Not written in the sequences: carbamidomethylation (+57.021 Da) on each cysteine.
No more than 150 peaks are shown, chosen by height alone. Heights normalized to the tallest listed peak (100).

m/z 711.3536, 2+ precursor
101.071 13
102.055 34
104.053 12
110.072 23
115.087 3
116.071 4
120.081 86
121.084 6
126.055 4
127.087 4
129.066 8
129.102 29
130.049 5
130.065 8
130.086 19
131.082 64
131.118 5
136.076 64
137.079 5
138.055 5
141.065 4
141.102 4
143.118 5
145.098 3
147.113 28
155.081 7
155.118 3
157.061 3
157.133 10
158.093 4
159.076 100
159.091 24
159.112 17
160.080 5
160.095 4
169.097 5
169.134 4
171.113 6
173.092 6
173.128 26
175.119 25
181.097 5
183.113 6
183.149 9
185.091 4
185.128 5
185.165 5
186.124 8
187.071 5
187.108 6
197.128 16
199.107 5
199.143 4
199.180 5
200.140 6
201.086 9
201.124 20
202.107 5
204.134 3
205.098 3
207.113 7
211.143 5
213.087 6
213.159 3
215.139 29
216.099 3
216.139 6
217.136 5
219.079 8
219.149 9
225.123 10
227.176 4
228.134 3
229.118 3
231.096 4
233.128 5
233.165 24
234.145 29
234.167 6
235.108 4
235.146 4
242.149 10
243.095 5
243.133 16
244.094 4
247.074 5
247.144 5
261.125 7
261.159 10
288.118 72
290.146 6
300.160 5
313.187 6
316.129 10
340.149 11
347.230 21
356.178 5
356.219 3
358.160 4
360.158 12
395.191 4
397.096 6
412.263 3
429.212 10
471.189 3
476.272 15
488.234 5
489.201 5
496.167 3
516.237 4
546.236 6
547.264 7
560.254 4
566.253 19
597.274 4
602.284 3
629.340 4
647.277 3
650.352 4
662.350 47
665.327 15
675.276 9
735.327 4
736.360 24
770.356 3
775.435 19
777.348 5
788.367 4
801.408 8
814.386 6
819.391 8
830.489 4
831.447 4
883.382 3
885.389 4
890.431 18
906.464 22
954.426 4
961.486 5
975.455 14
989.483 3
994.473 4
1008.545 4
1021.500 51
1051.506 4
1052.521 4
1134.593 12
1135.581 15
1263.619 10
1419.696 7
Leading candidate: SAEIDMIWEISK - 0.99
Mods: none
Calculated monoisotopic mass: 1420.6908 Da
Share of listed intensity explained: 41%
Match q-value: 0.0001
Source protein: NADH dehydrogenase [ubiquinone] flavoprotein 1, mitochondrial (ndufv1, Q6AZA2)
Position in protein: 437-448
Species: Danio rerio
Measured neutral mass: 1420.693 Da
Stretches of unproven order: S1-A2
Ion assignments: {"159.076": "b2", "288.118": "b3", "131.082": "a2", "1021.500": "y8", "662.350": "y5", "102.055": "Imm-E", "129.102": "y1-H2O", "234.145": "y2", "147.113": "y1", "159.091": "Imm-W", "906.464": "y7", "347.230": "y3", "775.435": "y6", "130.086": "y1-NH3", "476.272": "y4", "1134.593": "y9", "360.158": "int. IDM", "104.053": "Imm-M", "340.149": "int. EID-H2O", "429.212": "int. IWE", "1263.619": "y10", "546.236": "int. DMIW", "489.201": "int. EIDM", "488.234": "a5", "160.080": "b2 13C", "516.237": "b5", "358.160": "int. EID", "160.095": "Imm-W 13C", "560.254": "int. MIWE", "141.065": "b2-H2O", "235.146": "y2 13C", "647.277": "b6"}

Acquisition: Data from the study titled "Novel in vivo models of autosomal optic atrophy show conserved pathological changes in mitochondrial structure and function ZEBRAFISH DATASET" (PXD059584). The origin of the sample is Danio rerio. Conditions of this sample: material: larval heads. Digestion of the proteins employed trypsin. Acquisition was done on Q Exactive. Fragment peaks have been charge-reduced to 1+ wherever their charge could be determined.